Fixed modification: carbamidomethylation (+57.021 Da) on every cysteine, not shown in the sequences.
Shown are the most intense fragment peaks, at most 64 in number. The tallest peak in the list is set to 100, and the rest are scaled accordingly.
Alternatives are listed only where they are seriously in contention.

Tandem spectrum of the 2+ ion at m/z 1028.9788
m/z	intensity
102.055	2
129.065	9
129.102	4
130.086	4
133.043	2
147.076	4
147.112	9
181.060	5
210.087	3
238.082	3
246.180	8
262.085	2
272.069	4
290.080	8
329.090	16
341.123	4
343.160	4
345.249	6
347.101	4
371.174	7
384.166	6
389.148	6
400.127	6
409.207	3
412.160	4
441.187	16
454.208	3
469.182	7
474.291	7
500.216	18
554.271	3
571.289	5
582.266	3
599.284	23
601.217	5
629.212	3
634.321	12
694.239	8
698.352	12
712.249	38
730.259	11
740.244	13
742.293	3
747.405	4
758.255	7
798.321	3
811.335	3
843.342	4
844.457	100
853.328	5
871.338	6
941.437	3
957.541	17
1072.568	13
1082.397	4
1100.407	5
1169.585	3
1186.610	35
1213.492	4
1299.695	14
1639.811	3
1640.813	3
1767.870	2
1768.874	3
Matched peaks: 102.055 -> a_1 | 129.065 -> GA internal | 129.102 -> y_1-H2O | 130.086 -> y_1-NH3 | 133.043 -> immonium C(cam) | 147.112 -> y_1 | 246.180 -> y_2 | 262.085 -> a_2 | 272.069 -> b_2-H2O | 290.080 -> b_2 | 329.090 -> b_3-H2O | 341.123 -> D(-18.01)GW internal | 343.160 -> IND internal | 345.249 -> y_3 | 347.101 -> b_3 | 371.174 -> PLC internal | 389.148 -> CEV internal | 400.127 -> b_4-H2O | 412.160 -> AD(-18.01)GW internal | 454.208 -> D(-18.01)GWI internal | 474.291 -> y_4 | 500.216 -> PLCE internal | 599.284 -> PLCEV internal | 634.321 -> y_5 | 698.352 -> PLCEVV internal | 730.259 -> a_7 | 740.244 -> b_7-H2O | 747.405 -> y_6 | 758.255 -> b_7 | 843.342 -> a_8 | 844.457 -> y_7 | 853.328 -> b_8-H2O | 871.338 -> b_8 | 957.541 -> y_8 | 1072.568 -> y_9 | 1082.397 -> b_10-H2O | 1100.407 -> b_10 | 1169.585 -> y_10-NH3 | 1186.610 -> y_10 | 1213.492 -> b_11 | 1299.695 -> y_11 | 1639.811 -> y_14 | 1640.813 -> y_14 isotope | 1767.870 -> y_16 | 1768.874 -> y_16 isotope
Peptide call: ECGAD(-18.01)GWINDIPLCEVVK (85%) or something unlisted (15%)
Monoisotopic mass: 2055.9394 Da; Mass error: +1.8 ppm; Bonds covered: 14 of 17; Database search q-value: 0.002; Protein: Complement factor H (Cfh, P06909); Protein positions: 128-145; Taxon: Mus musculus; Neutral mass: 2055.943 Da; Order taken from the database: E1-C2, D5-W7

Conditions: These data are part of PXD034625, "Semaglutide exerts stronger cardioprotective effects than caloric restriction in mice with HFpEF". The sample comes from Mus musculus. Aged female mice were fed a high-fat diet with angiotensin II infusion to model HFpEF, then treated with semaglutide, vehicle or pair feeding, and compared with chow controls. Left ventricle and plasma proteomes were measured. Conditions of this sample: material: blood plasma. Proteins were digested with trypsin. MS2 fragmentation method: HCD.